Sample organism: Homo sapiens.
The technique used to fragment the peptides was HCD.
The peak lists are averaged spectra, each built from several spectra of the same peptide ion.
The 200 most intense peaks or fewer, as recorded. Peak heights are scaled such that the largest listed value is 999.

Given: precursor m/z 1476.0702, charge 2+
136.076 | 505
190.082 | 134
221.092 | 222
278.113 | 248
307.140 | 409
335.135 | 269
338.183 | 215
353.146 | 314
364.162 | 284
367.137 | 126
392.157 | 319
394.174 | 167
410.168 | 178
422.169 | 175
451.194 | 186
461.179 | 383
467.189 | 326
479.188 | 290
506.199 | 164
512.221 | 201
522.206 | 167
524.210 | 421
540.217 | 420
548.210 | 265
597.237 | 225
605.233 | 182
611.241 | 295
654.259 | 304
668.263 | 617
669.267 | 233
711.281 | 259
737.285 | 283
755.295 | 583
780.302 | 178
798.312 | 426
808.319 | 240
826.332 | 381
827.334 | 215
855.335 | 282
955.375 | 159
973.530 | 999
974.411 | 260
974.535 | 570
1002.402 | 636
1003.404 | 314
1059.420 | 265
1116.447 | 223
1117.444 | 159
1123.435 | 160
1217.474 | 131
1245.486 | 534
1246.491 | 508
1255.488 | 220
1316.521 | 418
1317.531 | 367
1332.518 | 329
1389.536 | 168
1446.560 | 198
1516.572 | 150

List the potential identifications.
GGSGGSHGGGSGFGGESGGSYGGGEEASGSGGGYGGG, confident

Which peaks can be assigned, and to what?
- 190.082: y3
- 353.146: y4
- 410.168: y5
- 467.189: y6
- 524.210: y7
- 611.241: y8
- 668.263: y9
- 755.295: y10
- 826.332: y11
- 955.375: y12
- 1255.488: y16
- 540.217: b7
- 597.237: b8
- 654.259: b9
- 711.281: b10
- 798.312: b11
- 855.335: b12
- 1002.402: b13
- 1059.420: b14
- 1116.447: b15
- 1245.486: b16
- 1332.518: b17
- 1389.536: b18
- 1446.560: b19
- 335.135: y4-H2O
- 737.285: y10-H2O
- 808.319: y11-H2O
- 1123.435: y14-H2O
- 522.206: b7-H2O
- 780.302: b11-H2O
- 512.221: a7
- 827.334: a12
- 974.411: a13
- 221.092: int(YG)
- 278.113: int(YGG)
- 136.076: imm. Y
- 669.267: y9 iso1
- 1003.404: b13 iso1
- 1117.444: b15 iso1
- 1246.491: b16 iso1

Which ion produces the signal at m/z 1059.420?
m/z 1059.420 is assigned as b14, that is, the first 14 residues (GGSGGSHGGGSGFG), charge 1+.

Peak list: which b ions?
b7, b8, b9, b10, b11, b12, b13, b14, b15, b16, b17, b18 and b19.

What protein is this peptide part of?
Keratin, type I cytoskeletal 9 (KRT9, P35527), residues 580 to 616.